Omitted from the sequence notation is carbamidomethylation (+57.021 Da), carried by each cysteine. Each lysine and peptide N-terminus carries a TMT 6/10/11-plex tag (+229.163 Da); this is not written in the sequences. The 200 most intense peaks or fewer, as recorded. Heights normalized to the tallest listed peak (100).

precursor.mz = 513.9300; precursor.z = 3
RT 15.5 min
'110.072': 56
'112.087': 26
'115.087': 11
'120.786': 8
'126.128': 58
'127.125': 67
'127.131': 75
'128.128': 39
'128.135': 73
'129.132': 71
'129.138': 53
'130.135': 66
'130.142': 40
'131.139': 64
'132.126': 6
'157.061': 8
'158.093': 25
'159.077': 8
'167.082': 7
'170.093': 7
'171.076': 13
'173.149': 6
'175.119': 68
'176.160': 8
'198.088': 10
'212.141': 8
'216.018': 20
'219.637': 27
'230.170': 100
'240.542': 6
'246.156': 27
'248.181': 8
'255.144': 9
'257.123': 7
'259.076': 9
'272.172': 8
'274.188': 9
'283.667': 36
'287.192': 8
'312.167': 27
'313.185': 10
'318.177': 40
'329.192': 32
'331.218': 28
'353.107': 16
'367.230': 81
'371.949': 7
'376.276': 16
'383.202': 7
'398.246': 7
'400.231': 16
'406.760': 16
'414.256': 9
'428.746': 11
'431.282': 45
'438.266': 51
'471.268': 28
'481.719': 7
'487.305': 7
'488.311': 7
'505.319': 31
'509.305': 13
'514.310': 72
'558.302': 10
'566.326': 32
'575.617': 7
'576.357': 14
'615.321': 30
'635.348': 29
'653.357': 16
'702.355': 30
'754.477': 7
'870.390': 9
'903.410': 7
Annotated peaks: 175.119 -> y1; 272.172 -> y2; 329.192 -> y3; 400.231 -> y4; 471.268 -> y5; 558.302 -> y6; 615.321 -> y7; 702.355 -> y8; 367.230 -> b1; 438.266 -> b2; 219.637 -> b2 2+; 509.305 -> b3; 566.326 -> b4; 283.667 -> b4 2+; 653.357 -> b5; 158.093 -> y1-NH3; 255.144 -> y2-NH3; 312.167 -> y3-NH3; 383.202 -> y4-NH3; 635.348 -> b5-H2O; 318.177 -> b5-H2O 2+; 159.077 -> int(SA); 110.072 -> imm H; 112.087 -> imm R-NH3; 230.170 -> whole tag; 126.128 -> reporter ion; 127.125 -> reporter ion; 127.131 -> reporter ion; 128.128 -> reporter ion; 128.135 -> reporter ion; 129.132 -> reporter ion; 129.138 -> reporter ion; 130.135 -> reporter ion; 130.142 -> reporter ion; 131.139 -> reporter ion
ID: HAAGSANSGSAAGPR
Conf.: probable
Mods: only the fixed ones | Calculated mass: 1538.7753 Da | Precursor error: -4.6 ppm | Explained intensity: 73% | Backbone bonds with an ion: 13 of 14 | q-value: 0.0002 | Source protein: Leucine repeat adapter protein 25 (Fam89b, Q9QUI1) | Taxon: Mus musculus

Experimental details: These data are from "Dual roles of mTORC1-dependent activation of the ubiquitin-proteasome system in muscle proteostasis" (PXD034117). The sample derives from Mus musculus. Sample conditions: material: skeletal muscle. Digestion was done with trypsin. Data acquired on Q Exactive HF.